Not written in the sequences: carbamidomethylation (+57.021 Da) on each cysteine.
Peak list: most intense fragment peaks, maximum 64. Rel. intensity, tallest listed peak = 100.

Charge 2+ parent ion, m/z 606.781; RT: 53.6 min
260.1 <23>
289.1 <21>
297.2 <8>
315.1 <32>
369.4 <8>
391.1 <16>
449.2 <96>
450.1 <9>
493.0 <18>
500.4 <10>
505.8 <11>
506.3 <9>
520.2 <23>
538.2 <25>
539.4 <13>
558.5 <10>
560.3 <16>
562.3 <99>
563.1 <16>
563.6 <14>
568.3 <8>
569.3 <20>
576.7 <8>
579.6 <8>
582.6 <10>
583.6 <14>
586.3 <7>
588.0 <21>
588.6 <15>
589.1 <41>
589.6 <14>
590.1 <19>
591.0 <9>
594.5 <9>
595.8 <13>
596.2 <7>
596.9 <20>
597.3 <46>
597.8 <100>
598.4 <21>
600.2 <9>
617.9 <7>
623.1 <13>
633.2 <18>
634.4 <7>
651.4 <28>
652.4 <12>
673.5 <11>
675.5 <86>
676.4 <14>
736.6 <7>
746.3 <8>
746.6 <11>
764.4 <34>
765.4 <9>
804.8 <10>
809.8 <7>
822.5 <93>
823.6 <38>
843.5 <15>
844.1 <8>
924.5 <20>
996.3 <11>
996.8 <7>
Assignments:
- y3+ +GGR, 289.1
- y4+ +C, 449.2
- y5+ +L, 562.3
- y6+ +L, 675.5
- y7+ +F, 822.5
- y9++ +GM, 505.8
- b3+ +SDG, 260.1
- b4+ +M, 391.1
- b5+ +F, 538.2
- b6+ +L, 651.4
- b7+ +L, 764.4
- b8+ +C, 924.5
- b5-H2O+, 520.2
- b6-H2O+, 633.2
- b7-H2O+, 746.3
- parent-H2O++, 597.8
- y4+ M+1, 450.1
- b6+ M+1, 652.4
- y6+ M+1, 676.4
- b7+ M+1, 765.4
- y7+ M+1, 823.6
Peptide matches:
1) SDGMFLLCGGR [almost certain]
Molecular formula: C50H81N15O16S2 | Theoretical neutral mass: 1211.5427 Da | Share of listed intensity explained: 57% | Bond coverage: 7 of 10 | Measured neutral mass: 1211.547 Da | Order not shown by the fragments: S1-D2, G9-R11

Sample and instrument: Origin (species): Arabidopsis thaliana. Recorded for this sample: strain: Col-0; material: seedlings; time: 12 days growth; extract: Strep-Tactin affinity purification of TST-AGO1 complexes. Peptides were produced with trypsin as the protease. The fragmentation method was CID, and the measurements were made on Orbitrap Fusion. MS2 resolution: low (0.5 m/z tolerance).